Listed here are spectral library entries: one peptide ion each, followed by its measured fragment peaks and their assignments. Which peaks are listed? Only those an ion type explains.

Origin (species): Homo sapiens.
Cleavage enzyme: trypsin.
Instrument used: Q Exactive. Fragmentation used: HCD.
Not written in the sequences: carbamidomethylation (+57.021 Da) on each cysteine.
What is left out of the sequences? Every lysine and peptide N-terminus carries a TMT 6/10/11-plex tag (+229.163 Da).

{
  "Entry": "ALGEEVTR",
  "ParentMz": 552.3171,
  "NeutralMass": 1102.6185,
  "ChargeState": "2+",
  "data": [[158.092, 9.88, "y1-NH3+"], [159.076, 3.45, "int(GE-CO)"], [175.119, 74.68, "y1+"], [187.071, 3.08, "int(GE)"], [201.123, 4.85, "int(VT)"], [230.170, 100.00, "whole tag"], [259.140, 26.76, "y2-NH3+"], [273.212, 18.18, "a1+"], [276.166, 4.14, "y2+"], [301.207, 32.58, "b1+"], [316.114, 5.18, "int(GEE)"], [375.235, 15.74, "y3+"], [386.296, 3.39, "a2+"], [414.291, 20.13, "b2+"], [471.314, 16.63, "b3+"], [504.279, 22.62, "y4+"], [572.361, 13.25, "a4+"], [600.355, 48.90, "b4+"], [690.342, 12.56, "y6+"], [701.403, 17.78, "a5+"], [729.398, 96.06, "b5+"], [800.471, 5.40, "a6+"], [803.430, 19.13, "y7+"], [828.466, 22.88, "b6+"]]
}
Confidence in the match: 99%

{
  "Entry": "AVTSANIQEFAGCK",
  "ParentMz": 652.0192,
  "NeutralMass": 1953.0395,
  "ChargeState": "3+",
  "data": [[120.081, 18.26, "imm. F"], [186.087, 1.92, "int(AN)"], [230.113, 3.81, "int(QE-CO)"], [230.170, 45.92, "whole tag"], [240.097, 6.48, "int(QE-H2O)"], [242.150, 4.86, "int(IQ)"], [258.108, 10.09, "int(QE)"], [273.212, 4.51, "a1+"], [301.208, 12.30, "b1+"], [372.280, 1.88, "a2+"], [376.275, 28.54, "y1+"], [400.275, 16.13, "b2+"], [473.328, 2.16, "a3+"], [483.313, 3.30, "b3-H2O+"], [501.324, 13.48, "b3+"], [536.306, 16.03, "y2+"], [560.359, 1.89, "a4+"], [570.345, 14.05, "b4-H2O+"], [588.356, 26.29, "b4+"], [593.327, 64.60, "y3+"], [631.398, 4.01, "a5+"], [641.380, 5.20, "b5-H2O+"], [659.392, 33.50, "b5+"], [664.365, 33.42, "y4+"], [745.442, 10.79, "a6+"], [773.435, 100.00, "b6+"], [811.433, 21.84, "y5+"], [858.522, 4.12, "a7+"], [886.520, 18.75, "b7+"], [940.476, 11.66, "y6+"], [1014.578, 2.00, "b8+"], [1068.529, 1.88, "y7+"]]
}
Confidence in the match: 99%